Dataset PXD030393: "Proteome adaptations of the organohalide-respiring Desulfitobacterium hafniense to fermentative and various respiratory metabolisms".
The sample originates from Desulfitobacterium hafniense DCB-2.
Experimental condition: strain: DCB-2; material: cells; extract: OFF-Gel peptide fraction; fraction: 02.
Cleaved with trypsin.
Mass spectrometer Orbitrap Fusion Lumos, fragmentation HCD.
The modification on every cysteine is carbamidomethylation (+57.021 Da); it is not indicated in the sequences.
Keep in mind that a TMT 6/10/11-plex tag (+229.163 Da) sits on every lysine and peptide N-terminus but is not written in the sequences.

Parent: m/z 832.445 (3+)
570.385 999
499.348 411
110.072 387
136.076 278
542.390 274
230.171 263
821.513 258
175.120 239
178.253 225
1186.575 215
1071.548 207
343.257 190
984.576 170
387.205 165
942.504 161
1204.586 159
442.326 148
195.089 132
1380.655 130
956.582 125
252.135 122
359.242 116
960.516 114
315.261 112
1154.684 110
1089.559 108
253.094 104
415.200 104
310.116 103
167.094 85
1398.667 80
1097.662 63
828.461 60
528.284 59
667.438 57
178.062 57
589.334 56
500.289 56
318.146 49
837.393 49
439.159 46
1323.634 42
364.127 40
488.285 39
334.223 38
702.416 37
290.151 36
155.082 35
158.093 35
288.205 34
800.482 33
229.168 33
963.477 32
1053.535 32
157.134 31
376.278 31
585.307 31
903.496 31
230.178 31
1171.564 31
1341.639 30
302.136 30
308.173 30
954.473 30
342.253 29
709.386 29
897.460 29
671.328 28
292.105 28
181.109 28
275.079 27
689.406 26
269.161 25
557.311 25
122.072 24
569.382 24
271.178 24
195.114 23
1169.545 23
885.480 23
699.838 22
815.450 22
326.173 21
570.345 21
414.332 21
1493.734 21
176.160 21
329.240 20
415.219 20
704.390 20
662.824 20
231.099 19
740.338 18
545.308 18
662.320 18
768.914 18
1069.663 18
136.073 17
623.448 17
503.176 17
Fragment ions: no ion series assigned
Leading candidate: unknown
Observed mass: 2494.313 Da